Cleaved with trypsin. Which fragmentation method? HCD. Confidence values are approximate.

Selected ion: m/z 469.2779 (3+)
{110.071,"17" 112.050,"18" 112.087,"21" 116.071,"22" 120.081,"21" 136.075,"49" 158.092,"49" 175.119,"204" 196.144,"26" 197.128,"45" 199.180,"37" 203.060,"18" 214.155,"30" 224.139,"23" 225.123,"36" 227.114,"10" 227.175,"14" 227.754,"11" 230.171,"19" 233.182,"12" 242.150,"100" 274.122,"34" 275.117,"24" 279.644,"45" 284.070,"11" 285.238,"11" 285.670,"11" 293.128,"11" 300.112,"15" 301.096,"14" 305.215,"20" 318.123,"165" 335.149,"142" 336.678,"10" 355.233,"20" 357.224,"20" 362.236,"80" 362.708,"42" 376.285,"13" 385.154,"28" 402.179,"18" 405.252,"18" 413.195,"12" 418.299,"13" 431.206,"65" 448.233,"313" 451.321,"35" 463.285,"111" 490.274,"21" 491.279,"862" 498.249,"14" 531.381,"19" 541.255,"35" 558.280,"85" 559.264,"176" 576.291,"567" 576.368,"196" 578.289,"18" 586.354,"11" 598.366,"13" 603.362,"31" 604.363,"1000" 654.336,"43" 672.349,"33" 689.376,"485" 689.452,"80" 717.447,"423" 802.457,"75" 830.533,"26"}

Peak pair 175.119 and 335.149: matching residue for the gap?
Gap: 160.030 | Match: cysteine (C) with carbamidomethylation | Residue mass: 160.031

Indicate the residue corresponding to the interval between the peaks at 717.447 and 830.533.
Observed difference: 113.086. Matching residue: leucine or isoleucine (L/I). Residue mass: 113.084.

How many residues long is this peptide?
Residue count: 9.

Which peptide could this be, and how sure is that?
[TMTpro]-GELLLQLC[Carbamidomethyl]R (prob. 0.99)

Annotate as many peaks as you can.
604.363: b3, 491.279: b2, 576.291: y4, 689.376: y5, 717.447: b4, 448.233: y3, 175.119: y1, 576.368: a3, 559.264: y4-NH3, 318.123: y2-NH3, 335.149: y2, 463.285: a2, 242.150: internal LQ, 558.280: y4-H2O, 689.452: a4, 362.236: b1, 802.457: y6, 431.206: y3-NH3, 158.092: y1-NH3, 199.180: internal LL-CO, 274.122: internal LC[Carbamidomethyl], 672.349: y5-NH3, 214.155: internal LQ-CO, 830.533: b5, 112.087: R-NH3 immonium, 305.215: intact tag, 355.233: internal LLQ, 402.179: internal QLC[Carbamidomethyl], 227.175: internal LL, 586.354: b3-H2O, 336.678: y5-NH3^2

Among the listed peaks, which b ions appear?
b1, b2, b3, b4 and b5.

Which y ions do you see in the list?
y1, y2, y3, y4, y5 and y6.